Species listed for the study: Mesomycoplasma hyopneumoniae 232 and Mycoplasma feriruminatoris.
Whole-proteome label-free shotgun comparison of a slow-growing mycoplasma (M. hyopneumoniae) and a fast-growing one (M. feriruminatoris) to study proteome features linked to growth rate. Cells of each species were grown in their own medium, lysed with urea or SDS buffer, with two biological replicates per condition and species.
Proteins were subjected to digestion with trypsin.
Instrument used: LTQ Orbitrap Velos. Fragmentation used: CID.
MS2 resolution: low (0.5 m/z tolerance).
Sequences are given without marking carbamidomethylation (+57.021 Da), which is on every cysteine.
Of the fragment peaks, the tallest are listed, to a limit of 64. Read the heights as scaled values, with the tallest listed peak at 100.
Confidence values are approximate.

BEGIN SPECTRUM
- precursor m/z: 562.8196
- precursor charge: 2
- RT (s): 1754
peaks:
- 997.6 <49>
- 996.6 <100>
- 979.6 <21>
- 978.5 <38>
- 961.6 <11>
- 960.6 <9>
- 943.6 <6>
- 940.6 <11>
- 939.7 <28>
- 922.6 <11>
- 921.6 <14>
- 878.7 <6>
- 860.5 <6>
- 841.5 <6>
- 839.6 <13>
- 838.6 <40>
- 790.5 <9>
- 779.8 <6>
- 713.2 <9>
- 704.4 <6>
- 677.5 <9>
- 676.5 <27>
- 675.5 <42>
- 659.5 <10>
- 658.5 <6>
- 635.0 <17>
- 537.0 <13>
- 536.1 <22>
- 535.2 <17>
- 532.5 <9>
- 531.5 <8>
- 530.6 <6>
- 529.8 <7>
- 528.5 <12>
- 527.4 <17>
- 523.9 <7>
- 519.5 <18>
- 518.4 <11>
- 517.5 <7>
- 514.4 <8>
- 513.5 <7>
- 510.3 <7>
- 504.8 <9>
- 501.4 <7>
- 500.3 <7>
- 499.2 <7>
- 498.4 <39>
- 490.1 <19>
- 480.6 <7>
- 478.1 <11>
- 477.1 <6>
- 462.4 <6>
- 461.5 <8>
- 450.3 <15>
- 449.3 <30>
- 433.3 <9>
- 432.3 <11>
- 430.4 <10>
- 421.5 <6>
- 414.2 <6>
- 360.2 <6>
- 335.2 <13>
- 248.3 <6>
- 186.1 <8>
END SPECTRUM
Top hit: KGTYIINSTK
Certainty: 99%
Chemical formula: C50H85N13O16; Mass error: +0.8 ppm; Protein: Elongation factor G (fusA, Q601W8); Species: Mesomycoplasma hyopneumoniae; Precursor neutral mass: 1123.625 Da; Order taken from the database: none
Assigned peaks: [(248.3, "y2"), (335.2, "y3"), (449.3, "y4"), (675.5, "y6"), (838.6, "y7"), (939.7, "y8"), (996.6, "y9"), (186.1, "b2"), (450.3, "b4"), (790.5, "b7"), (978.5, "b9"), (461.5, "y8-H2O²⁺"), (659.5, "b6-NH3"), (860.5, "b8-NH3"), (960.6, "b9-H2O"), (961.6, "b9-NH3"), (432.3, "b4-H2O or y4-NH3"), (490.1, "b9²⁺ or y9-H2O²⁺"), (839.6, "y7 iso1"), (940.6, "y8 iso1"), (997.6, "y9 iso1")]